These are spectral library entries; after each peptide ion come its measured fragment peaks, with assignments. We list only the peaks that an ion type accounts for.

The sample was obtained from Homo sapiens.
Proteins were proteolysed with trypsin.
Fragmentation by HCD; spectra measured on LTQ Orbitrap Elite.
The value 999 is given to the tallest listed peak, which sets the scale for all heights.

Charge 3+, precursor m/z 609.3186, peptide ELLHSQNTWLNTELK
129.102 562 y1-H2O
130.086 206 y1-NH3
147.112 404 y1
159.091 999 W immonium
215.139 384 a2
243.133 211 b2
247.144 782 b4 2+
260.197 228 y2
327.129 222 int(NTE-H2O)
329.180 152 int(LNT)
345.140 82 int(NTE)
458.222 170 int(LNTE)
475.264 220 b4-H2O
490.287 194 y4
562.300 130 b5-H2O
587.307 143 y5-NH3
604.332 520 y5
690.352 173 b6-H2O
717.413 862 y6
804.400 205 b7-H2O
822.408 159 b7
903.489 312 y7
905.452 207 b8-H2O
923.459 143 b8
Assignment confidence: 99%

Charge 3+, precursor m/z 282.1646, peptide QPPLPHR
157.108 12 y1-H2O
158.092 23 y1-NH3
175.119 340 y1
183.149 326 int(PL-CO)
195.113 12 int(PP)
205.119 178 y3 2+
208.108 262 b2-H2O
209.092 130 b2-NH3
211.143 68 int(PL)
226.118 13 b2
235.118 83 int(PH)
239.478 16 y6 3+
261.661 16 y4 2+
276.161 16 p-H2O 3+
294.168 15 y2-H2O
295.150 58 y2-NH3
305.161 265 b3-H2O
310.187 19 y5 2+
312.177 193 y2
323.168 14 b3
391.217 18 y3-H2O
392.204 43 y3-NH3
409.230 999 y3
418.246 78 b4-H2O
522.314 55 y4
619.367 79 y5
Assignment confidence: 99%

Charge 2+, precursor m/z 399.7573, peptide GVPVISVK
129.102 999 a2
130.086 134 y1-NH3
147.113 238 y1
157.097 97 b2
169.133 435 int(VP-CO)
197.128 331 int(VP)
201.123 73 int(IS)
215.139 20 y4-NH3 2+
246.180 98 y2
282.182 71 int(VIS-H2O)
300.193 38 int(VIS)
310.211 104 int(PVI)
321.712 546 y6 2+
333.213 231 y3
397.244 129 int(PVIS)
428.288 40 y4-H2O
446.297 474 y4
496.315 19 int(PVISV)
545.365 285 y5
642.417 321 y6
Assignment confidence: 99%

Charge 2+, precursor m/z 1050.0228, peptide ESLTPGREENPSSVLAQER
175.118 322 y1
199.071 34 b2-H2O
215.138 35 int(LT)
287.134 29 y2-NH3
304.162 39 y2
312.154 72 b3-H2O
503.253 69 y4
616.340 77 y5
802.440 30 y7
826.400 91 y15-NH3 2+
876.934 82 y16-NH3 2+
885.430 42 y16 2+
985.498 329 y18 2+
986.520 344 y9
999.472 128 b9
1041.015 999 p-H2O 2+
1100.566 178 y10
1113.515 129 b10
1229.616 90 y11
1358.648 114 y12
1596.787 37 b15
1651.788 117 y15-NH3
1668.825 33 y15
1924.925 96 b18
Assignment confidence: 99%

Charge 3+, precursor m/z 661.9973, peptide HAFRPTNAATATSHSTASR
173.091 75 int(AT)
175.118 424 y1
181.108 149 a2
209.103 634 b2
225.098 116 int(SH)
329.667 437 y6 2+
373.182 227 y7 2+
412.710 317 b7 2+
414.699 88 y8-H2O 2+
423.706 89 y8 2+
434.233 573 y4
448.227 964 b8 2+
483.749 884 b9 2+
500.749 102 y10-H2O 2+
512.265 268 b4
521.268 918 y5
525.265 739 b10-H2O 2+
534.273 555 b10 2+
560.787 297 b11-H2O 2+
569.795 300 b11 2+
611.303 113 b12-H2O 2+
620.308 98 b12 2+
641.304 113 y6-NH3
655.989 494 p-H2O 3+
656.323 968 p-NH3 3+
658.326 776 y6
745.357 938 y7
846.401 707 y8
853.419 104 b17-NH3 2+
867.456 130 a8
888.446 540 y17 2+
895.446 138 b8
917.440 521 y9
923.957 670 y18 2+
924.462 999 y18 2+ M+1
966.493 302 b9
1018.489 558 y10
1089.531 106 y11
1138.578 142 b11
Assignment confidence: 99%